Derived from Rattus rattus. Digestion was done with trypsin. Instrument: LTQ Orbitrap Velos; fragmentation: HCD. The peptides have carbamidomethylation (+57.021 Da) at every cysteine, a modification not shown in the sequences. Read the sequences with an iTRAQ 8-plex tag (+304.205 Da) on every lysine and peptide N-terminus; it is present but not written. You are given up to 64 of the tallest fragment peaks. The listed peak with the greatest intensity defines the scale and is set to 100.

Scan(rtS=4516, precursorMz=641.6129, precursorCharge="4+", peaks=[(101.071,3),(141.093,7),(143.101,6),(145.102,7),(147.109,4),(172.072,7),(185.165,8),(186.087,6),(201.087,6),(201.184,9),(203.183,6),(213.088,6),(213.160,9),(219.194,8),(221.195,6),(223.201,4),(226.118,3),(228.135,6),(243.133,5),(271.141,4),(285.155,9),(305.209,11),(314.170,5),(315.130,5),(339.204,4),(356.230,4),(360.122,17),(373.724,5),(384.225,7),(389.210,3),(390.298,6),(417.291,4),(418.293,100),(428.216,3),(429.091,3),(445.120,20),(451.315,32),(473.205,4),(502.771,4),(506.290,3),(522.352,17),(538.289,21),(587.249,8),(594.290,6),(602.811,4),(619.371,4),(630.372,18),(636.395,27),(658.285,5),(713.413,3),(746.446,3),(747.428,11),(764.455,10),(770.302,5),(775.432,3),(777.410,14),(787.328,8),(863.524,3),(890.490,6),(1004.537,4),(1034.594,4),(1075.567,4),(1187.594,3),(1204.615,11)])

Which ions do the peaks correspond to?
{"101.071": "imm Q", "172.072": "int(GN)", "185.165": "int(IV-CO)", "186.087": "int(NA)", "201.087": "int(AE)", "213.088": "int(PD)", "213.160": "int(IV)", "228.135": "int(LN)", "243.133": "int(EI)", "271.141": "int(GNV)", "285.155": "int(LGN)", "305.209": "tag ion", "314.170": "int(AEI)", "315.130": "int(NAE)", "360.122": "int(PDM[Oxidation])", "384.225": "int(VLGN)", "390.298": "a1", "418.293": "b1", "428.216": "int(LNAE)", "451.315": "y1", "473.205": "int(PDM[Oxidation]L)", "522.352": "y2", "587.249": "int(PDM[Oxidation]LN)", "619.371": "y3-NH3", "630.372": "b3", "636.395": "y3", "658.285": "int(PDM[Oxidation]LNA)", "713.413": "b4-CH4SO", "746.446": "y4-H2O", "747.428": "y4-NH3", "764.455": "y4", "777.410": "b4", "863.524": "y5", "890.490": "b5", "1004.537": "b6", "1034.594": "y7", "1075.567": "b7", "1187.594": "b8-NH3", "1204.615": "b8"}

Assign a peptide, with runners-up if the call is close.
LPDM[Oxidation]LNAEIVLGNVQNAK
Probability correct: 0.99
Not ruled out: none

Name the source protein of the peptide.
U5 small nuclear ribonucleoprotein 200 kDa helicase (Snrnp200, F1LNJ2, Rattus norvegicus), residues 897 to 914; the same sequence is also encoded elsewhere (other genes: 1).

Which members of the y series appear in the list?
y1, y2, y3, y4, y5 and y7.

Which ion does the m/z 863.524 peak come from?
Peak at m/z 863.524, assigned y5: the last 5 residues (VQNAK), charge 1+.

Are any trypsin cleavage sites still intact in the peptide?
None present.